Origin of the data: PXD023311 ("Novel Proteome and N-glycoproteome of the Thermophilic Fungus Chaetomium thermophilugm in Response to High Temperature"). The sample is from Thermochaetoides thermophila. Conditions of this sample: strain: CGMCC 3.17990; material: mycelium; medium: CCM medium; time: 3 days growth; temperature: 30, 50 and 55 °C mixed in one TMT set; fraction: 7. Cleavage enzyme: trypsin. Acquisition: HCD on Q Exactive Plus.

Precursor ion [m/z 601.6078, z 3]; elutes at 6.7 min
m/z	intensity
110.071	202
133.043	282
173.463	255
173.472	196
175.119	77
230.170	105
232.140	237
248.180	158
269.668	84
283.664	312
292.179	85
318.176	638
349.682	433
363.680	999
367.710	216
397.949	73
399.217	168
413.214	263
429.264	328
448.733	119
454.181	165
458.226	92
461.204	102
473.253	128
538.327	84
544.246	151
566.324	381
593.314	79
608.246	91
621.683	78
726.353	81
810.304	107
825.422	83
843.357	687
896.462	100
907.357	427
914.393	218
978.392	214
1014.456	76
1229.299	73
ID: (+229.16)-AGAHC(+57.02)VAPSDM(+15.99)NDGR
ID confidence: 99%
Modifications: a TMT 6/10/11-plex tag on the N-terminus, carbamidomethylation on C5 and oxidation on M11
Chemical formula: C68[13C]4H116N23[15N]O26S2
Calculated monoisotopic mass: 1801.8039 Da
Error: -1.3 ppm
Explained intensity: 67%
Bonds covered: 10 of 14
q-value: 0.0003
Species: Chaetomium thermophilum
Neutral mass: 1801.802 Da
Explained peaks:
H immonium	110.071
C(cam) immonium	133.043
y1+	175.119
cleaved tag	230.170
y2+	232.140
b4++	283.664
b5++	363.680
b6++	413.214
b3+	429.264
b7++	448.733
y8++	454.181
y4+	461.204
a4+	538.327
y5-CH4SO+	544.246
b4+	566.324
y5+	608.246
b5+	726.353
y7+	810.304
b6+	825.422
y8-CH4SO+	843.357
b7+	896.462
y8+	907.357
y9-CH4SO+	914.393
y9+	978.392